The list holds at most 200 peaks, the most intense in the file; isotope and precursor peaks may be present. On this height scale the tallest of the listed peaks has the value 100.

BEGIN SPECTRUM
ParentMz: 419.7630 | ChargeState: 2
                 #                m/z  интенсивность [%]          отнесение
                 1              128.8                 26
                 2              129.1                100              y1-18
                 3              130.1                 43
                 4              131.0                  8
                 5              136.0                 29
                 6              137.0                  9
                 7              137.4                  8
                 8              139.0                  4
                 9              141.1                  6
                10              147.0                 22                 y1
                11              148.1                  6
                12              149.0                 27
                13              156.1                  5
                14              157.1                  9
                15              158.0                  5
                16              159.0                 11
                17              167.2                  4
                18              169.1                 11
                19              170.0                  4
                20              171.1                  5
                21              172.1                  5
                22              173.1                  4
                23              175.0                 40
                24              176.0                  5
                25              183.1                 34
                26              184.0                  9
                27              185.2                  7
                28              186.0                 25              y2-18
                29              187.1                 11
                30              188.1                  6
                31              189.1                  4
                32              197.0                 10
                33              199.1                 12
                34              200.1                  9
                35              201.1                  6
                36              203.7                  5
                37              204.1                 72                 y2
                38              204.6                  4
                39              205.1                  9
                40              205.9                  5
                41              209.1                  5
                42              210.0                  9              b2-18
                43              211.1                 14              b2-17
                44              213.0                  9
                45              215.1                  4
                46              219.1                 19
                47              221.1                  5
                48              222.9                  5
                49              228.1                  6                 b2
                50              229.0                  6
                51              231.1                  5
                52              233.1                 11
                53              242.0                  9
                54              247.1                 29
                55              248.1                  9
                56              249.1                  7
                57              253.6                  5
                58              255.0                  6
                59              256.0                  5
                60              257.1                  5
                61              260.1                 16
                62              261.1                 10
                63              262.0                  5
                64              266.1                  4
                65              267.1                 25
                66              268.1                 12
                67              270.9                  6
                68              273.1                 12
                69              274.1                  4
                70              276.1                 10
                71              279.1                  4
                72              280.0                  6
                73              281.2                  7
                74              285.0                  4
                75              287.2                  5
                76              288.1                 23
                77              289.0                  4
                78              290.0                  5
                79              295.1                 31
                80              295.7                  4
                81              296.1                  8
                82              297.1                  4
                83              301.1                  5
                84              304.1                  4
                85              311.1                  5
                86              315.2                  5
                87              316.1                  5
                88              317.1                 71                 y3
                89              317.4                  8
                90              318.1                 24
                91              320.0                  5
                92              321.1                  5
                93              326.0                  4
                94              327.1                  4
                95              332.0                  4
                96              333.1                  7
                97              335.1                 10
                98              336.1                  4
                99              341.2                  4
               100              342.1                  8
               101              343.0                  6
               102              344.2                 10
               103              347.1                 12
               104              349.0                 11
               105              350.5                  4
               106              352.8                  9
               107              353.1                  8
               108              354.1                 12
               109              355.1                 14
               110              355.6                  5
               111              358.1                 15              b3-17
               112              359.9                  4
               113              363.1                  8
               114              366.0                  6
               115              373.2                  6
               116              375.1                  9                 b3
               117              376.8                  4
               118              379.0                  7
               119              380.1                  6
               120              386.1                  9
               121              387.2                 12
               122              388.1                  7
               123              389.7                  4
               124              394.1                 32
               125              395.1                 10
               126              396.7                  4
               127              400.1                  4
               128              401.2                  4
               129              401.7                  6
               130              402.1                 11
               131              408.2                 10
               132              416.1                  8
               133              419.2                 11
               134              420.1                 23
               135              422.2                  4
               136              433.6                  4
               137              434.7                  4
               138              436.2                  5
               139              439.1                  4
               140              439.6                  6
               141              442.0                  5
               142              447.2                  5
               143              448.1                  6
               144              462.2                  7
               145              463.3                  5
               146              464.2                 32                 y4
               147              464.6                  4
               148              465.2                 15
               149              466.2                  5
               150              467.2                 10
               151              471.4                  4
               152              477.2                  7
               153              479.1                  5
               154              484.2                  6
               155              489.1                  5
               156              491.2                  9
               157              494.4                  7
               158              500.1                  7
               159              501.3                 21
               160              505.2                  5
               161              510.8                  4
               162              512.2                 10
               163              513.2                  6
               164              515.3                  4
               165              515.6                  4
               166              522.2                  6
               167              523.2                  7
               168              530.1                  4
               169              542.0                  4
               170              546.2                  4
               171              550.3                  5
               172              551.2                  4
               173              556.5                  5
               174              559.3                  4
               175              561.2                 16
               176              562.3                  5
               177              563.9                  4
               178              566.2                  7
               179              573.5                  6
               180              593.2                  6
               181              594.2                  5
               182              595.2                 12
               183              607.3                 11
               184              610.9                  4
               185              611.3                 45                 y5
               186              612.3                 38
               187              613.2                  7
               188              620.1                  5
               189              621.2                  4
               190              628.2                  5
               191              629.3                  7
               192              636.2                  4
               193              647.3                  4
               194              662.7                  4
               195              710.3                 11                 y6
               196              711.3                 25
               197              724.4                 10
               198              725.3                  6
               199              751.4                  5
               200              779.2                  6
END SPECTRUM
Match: KVFFLGK
Confidence in the match: almost certain, 99%
PTMs: none
Elemental formula: C43H67N9O8
Monoisotopic mass: 837.5113 Da
Bonds covered: 6 of 6
Protein's organism: Trichodesmium erythraeum
Neutral mass: 837.511 Da

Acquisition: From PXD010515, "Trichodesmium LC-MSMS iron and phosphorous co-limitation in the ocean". Sample organism: Trichodesmium erythraeum IMS101. Sample details: strain: IMS101. The proteins had been digested by trypsin. The instrument was Orbitrap Fusion. Fragment m/z values are accurate only to about 0.5.